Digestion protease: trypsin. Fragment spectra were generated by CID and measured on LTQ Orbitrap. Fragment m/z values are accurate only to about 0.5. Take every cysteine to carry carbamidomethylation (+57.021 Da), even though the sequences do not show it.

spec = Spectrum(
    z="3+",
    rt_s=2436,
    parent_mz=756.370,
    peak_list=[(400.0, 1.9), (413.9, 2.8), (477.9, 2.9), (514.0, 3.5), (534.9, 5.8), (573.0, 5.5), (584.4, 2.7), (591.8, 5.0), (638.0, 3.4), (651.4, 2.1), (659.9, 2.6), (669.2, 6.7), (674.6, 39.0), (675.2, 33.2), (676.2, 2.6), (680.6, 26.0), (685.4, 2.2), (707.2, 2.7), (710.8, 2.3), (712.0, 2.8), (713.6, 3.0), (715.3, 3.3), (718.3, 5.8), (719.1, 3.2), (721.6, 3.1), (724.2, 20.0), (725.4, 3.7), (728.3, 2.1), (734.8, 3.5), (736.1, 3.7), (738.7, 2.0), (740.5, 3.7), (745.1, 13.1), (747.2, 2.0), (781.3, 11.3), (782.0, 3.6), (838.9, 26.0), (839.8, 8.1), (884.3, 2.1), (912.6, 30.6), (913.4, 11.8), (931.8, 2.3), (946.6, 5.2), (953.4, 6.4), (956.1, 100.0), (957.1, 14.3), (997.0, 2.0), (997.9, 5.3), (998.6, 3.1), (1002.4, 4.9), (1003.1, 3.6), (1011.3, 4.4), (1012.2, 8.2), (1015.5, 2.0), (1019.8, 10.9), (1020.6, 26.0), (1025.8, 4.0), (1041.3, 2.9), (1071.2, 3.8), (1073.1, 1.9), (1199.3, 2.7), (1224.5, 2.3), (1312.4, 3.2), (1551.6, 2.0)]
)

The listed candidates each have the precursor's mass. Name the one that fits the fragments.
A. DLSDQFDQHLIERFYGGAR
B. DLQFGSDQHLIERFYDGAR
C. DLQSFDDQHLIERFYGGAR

C. Matches among the b and y ions: 12 for A, 5 for B and 15 for C.

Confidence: 0.99
Fragment ions:
mz,ion
956.1,y16²⁺
674.6,b17³⁺ or y17-H2O³⁺
912.6,y15²⁺
838.9,y14²⁺
680.6,y17³⁺
724.2,y12²⁺
781.3,y13²⁺
1019.8,y17²⁺
1312.4,b11
721.6,b12²⁺
413.9,y7²⁺
1199.3,b10
659.9,y11²⁺